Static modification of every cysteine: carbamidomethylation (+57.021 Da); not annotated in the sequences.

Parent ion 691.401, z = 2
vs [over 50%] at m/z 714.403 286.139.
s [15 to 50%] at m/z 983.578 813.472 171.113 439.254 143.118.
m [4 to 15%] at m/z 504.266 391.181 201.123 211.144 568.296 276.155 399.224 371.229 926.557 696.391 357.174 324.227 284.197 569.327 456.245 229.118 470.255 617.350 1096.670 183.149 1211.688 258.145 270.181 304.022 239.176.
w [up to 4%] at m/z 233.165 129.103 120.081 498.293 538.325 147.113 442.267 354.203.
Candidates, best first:
- VADLGLVPLLDEK 99%
Formula: C63H108N14O20 | Intensity explained: 93% | Bond coverage: 11 of 12 | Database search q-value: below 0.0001 | Protein match: ATP-dependent zinc metalloprotease FtsH (ftsH_2, A0AAI8ML69) | Organism: Helicobacter cinaedi | Observed mass: 1380.787 Da
Peak annotations: 714.403 is y6; 286.139 is b3; 983.578 is y9; 813.472 is y7; 171.113 is b2; 439.254 is int. PLLD; 143.118 is a2; 504.266 is y4; 391.181 is y3; 201.123 is int. DL-CO; 211.144 is int. PL; 568.296 is int. PLLDE; 276.155 is y2; 399.224 is b4; 371.229 is a4; 926.557 is y8; 696.391 is y6-H2O; 357.174 is int. ADLG; 324.227 is int. PLL; 284.197 is int. LGL; 569.327 is b6; 456.245 is b5; 229.118 is int. DL; 617.350 is y5; 1096.670 is y10; 183.149 is int. PL-CO; 1211.688 is y11; 258.145 is a3; 270.181 is int. GLV; 129.103 is y1-H2O; 147.113 is y1

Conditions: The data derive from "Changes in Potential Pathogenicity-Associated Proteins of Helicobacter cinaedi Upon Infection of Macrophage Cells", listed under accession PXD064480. The biological material was derived from Helicobacter cinaedi CCUG 18818 = ATCC BAA-847. Protein digestion was performed with trypsin. Instrument for these spectra: Q Exactive HF.